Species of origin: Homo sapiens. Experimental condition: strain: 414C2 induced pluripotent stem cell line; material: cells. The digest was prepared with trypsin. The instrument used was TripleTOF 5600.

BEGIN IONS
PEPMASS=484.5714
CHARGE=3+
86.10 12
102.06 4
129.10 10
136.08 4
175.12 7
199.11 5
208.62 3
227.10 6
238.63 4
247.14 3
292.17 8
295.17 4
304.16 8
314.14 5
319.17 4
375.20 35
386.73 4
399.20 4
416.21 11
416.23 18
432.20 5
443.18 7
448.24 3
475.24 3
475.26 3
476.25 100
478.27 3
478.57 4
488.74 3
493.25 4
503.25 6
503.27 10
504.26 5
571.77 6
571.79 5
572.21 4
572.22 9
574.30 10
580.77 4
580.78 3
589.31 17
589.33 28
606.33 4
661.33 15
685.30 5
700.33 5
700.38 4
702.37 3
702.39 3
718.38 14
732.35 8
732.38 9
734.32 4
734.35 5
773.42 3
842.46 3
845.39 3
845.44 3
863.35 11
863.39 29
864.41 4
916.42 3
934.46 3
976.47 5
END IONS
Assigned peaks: y1 +R = 175.12, y2 +E = 304.16, y3 +A = 375.20, y4 +T = 476.25, y4^2+ = 238.63, y5 +L = 589.33, y5^2+ = 295.17, y6 +E = 718.38, y8 +SE = 934.46, y10^2+ +PE = 580.78, b2 +YK = 292.17, b6 = 734.35, b7 +E = 863.39, b7^2+ = 432.20, b8 +L = 976.47, b8^2+ = 488.74, y6-H2O = 700.38, y10-H2O^2+ = 571.77, b7-H2O = 845.39, p-H2O^3+ = 478.57, int PE-CO = 199.11, int PE = 227.10, int PESE = 443.18, int PESEE = 572.22, imm(L/I) = 86.10, imm(E) = 102.06, imm(Y) = 136.08
Possible sequences:
1) YKPESEELTAER	very strong
PTMs: none | Theoretical neutral mass: 1450.6940 Da | Share of listed intensity explained: 59% | Cleavages seen: 8 of 11 | Protein's organism: Homo sapiens | Observed mass: 1450.692 Da